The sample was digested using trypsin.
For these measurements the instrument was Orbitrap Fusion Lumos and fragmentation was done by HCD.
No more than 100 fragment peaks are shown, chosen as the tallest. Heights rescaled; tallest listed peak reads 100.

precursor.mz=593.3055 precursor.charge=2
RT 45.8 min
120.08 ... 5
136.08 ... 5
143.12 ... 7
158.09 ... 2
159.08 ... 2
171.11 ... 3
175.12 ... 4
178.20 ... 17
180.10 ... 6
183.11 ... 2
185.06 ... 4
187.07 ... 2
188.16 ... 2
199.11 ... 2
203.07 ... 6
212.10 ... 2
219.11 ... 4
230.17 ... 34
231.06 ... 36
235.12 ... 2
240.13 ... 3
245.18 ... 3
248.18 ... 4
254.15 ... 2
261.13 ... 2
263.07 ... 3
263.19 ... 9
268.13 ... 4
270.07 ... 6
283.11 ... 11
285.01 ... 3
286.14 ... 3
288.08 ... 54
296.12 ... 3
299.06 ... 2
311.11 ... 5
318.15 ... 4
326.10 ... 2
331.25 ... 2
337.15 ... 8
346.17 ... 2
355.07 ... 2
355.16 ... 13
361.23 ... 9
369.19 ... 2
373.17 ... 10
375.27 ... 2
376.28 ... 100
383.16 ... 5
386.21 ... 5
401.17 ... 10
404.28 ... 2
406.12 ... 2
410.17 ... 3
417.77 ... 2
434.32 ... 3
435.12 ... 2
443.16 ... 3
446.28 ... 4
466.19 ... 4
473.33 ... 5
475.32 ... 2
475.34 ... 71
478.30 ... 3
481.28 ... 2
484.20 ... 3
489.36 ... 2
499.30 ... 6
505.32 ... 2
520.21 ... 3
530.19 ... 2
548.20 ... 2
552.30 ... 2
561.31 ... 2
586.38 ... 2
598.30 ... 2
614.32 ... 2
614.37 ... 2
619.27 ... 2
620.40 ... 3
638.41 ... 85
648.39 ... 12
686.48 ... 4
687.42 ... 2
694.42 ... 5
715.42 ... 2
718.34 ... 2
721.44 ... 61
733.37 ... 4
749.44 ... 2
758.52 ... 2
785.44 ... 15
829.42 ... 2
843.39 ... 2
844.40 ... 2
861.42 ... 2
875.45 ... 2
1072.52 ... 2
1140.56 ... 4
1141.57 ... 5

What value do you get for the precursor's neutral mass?
1184.596 Da, which is the difference m/z − 1.00728 multiplied by 2.

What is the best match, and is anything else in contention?
DDGLM[+15.9949]YVK[+229.1629]
Confidence: 0.99

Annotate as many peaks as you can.
376.28 y_1 | 638.41 y_3 | 475.34 y_2 | 721.44 y_4-CH4SO | 288.08 b_3 | 231.06 b_2 | 230.17 whole tag | 785.44 y_4 | 283.11 M[+15.9949]Y-CO internal | 373.17 a_4 | 401.17 b_4 | 143.12 GL-CO internal | 203.07 a_2 | 270.07 b_3-H2O | 383.16 b_4-H2O | 136.08 imm. Y | 311.11 M[+15.9949]Y internal | 318.15 GLM[+15.9949] internal | 520.21 a_5 | 410.17 M[+15.9949]YV internal | 286.14 DGL internal | 171.11 GL internal | 620.40 y_3-H2O | 484.20 b_5-CH4SO | 261.13 LM[+15.9949] internal | 561.31 precursor-CH4SO(2+) | 548.20 b_5 | 530.19 b_5-H2O

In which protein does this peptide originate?
Arylacetamide deacetylase (Aadac, Q99PG0), residues 346 to 353.

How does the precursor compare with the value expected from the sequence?
theoretical_mz=593.3048; error=+1.2 ppm.

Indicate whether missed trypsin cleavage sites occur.
Missed sites: 0.

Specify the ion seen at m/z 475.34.
m/z 475.34 is assigned as y_2, that is, the last 2 residues (VK), charge 1+.